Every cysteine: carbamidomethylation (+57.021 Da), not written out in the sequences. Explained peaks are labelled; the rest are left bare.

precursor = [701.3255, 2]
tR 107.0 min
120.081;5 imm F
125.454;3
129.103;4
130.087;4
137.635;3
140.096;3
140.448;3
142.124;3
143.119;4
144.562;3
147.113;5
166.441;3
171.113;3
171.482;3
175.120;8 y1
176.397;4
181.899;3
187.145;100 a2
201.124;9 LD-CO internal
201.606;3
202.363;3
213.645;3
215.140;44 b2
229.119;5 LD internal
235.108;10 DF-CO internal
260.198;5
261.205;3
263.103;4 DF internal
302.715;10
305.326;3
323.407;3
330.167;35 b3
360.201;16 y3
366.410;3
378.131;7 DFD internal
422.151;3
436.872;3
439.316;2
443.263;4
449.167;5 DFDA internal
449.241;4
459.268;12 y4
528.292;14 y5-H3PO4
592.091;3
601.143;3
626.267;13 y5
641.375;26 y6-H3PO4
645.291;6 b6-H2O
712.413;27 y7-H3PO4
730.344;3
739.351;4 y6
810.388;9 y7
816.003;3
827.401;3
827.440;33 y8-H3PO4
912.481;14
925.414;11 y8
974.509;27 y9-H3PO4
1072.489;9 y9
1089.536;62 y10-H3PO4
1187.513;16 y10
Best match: TLDFDALS[Phospho]VGQR - 99%
Molecular formula: C57H93N16O23P
Share of listed intensity explained: 80%
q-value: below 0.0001
Source protein: Isoform LCRMP-4 of Dihydropyrimidinase-related protein 3 (DPYSL3, Q14195-2)
Protein positions: 49-60
Order not fixed by the main ion series: T1-L2, G10-Q11

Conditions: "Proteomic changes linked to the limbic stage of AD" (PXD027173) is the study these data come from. Species sampled: Homo sapiens. Experimental condition: material: brain tissue, perirhinal cortex; clinical group: Alzheimer's disease (Braak stage III-IV); extract: Fe(III)-IMAC phosphopeptide enrichment. Proteolytic enzyme: trypsin. The fragmentation method was HCD, and the measurements were made on Q Exactive HF.